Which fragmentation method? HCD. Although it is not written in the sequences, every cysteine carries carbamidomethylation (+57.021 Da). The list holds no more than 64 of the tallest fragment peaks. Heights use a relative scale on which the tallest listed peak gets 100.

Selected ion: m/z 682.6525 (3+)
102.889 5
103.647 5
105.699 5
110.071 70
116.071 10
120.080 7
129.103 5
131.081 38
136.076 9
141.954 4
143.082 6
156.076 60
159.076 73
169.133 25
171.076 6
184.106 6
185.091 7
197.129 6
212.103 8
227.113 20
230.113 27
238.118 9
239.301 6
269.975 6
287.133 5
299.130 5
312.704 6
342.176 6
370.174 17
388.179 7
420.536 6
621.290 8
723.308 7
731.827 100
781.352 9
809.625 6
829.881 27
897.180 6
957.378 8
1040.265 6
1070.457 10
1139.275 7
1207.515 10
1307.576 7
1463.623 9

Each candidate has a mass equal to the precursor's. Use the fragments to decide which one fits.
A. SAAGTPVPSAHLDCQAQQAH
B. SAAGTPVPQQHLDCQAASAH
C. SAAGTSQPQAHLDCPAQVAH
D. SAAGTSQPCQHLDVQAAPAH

Answer: A (SAAGTPVPSAHLDCQAQQAH).

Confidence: 0.99
Peak labels: 156.076 = y1 +H, 227.113 = y2 +A, 957.378 = y8, 1070.457 = y9 +L, 1207.515 = y10 +H, 731.827 = y13^2 +PSA, 781.352 = y14^2 +V, 829.881 = y15^2 +P, 159.076 = b2 +SA, 230.113 = b3 +A, 287.133 = b4 +G, 388.179 = b5 +T, 723.308 = y13-NH3^2, 212.103 = b3-H2O, 370.174 = b5-H2O, 131.081 = a2, 143.082 = internal AA, 169.133 = internal PV-CO, 185.091 = internal PS, 197.129 = internal PV, 110.071 = Imm-H